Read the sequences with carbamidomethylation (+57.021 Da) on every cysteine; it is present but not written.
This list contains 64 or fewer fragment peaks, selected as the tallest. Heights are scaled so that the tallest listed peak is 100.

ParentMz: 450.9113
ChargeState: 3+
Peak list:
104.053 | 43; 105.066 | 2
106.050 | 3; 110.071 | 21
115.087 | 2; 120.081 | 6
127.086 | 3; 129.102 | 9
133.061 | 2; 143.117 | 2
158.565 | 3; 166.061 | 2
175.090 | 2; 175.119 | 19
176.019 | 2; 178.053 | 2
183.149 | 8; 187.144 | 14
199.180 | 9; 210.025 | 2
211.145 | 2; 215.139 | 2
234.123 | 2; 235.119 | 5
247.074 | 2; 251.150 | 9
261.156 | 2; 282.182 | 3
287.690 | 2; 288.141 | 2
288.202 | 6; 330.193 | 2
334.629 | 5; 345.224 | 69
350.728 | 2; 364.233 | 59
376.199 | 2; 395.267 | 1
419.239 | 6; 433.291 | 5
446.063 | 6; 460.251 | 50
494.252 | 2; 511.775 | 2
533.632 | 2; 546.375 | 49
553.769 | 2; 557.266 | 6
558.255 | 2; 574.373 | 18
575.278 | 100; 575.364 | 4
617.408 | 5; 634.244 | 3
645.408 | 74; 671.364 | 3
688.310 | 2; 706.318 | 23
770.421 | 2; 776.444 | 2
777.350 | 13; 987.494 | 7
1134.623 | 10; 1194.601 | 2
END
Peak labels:
immonium M: 104.053
y1: 175.119
y3: 345.224
b4: 460.251
Best hit: LKAM[Oxidation]TPANYIGR (0.65)

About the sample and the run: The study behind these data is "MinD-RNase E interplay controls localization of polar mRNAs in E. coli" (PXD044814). Organism(s): Escherichia coli. The sample: strain: chi1488 (minicell-producing); material: minicells (cell poles); extract: anti-GFP pull-down of MS2-GFP-bound RNA, on-bead tryptic digest. Protein digestion was performed with trypsin. Instrument: Q Exactive Plus. Multiply charged fragments may be listed at their singly charged m/z, since the data were charge-deconvoluted.